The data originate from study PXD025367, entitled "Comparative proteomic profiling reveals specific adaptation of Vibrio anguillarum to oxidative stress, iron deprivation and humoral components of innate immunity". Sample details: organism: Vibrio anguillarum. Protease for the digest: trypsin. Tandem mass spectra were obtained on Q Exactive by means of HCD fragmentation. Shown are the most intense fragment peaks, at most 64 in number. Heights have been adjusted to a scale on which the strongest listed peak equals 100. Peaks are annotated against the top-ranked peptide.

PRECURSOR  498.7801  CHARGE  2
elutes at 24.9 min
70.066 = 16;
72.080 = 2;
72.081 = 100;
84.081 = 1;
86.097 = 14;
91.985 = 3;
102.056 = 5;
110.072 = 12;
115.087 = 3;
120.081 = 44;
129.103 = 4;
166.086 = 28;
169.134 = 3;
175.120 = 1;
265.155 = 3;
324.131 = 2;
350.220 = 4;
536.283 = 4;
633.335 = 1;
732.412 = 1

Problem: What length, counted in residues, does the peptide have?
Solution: It has 9 residues.

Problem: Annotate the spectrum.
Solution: 72.081 -> Imm-V, 120.081 -> Imm-F, 166.086 -> y1, 70.066 -> Imm-P, 86.097 -> Imm-L/I, 110.072 -> Imm-H, 102.056 -> Imm-E, 536.283 -> b5, 350.220 -> b3, 265.155 -> y2, 324.131 -> int HGE, 633.335 -> b6, 732.412 -> b7

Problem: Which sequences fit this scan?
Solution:
- VLHGEPVVF - high

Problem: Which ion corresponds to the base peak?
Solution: m/z 72.081: Imm-V, the immonium ion of valine.

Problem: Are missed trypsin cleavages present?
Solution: Count: 0.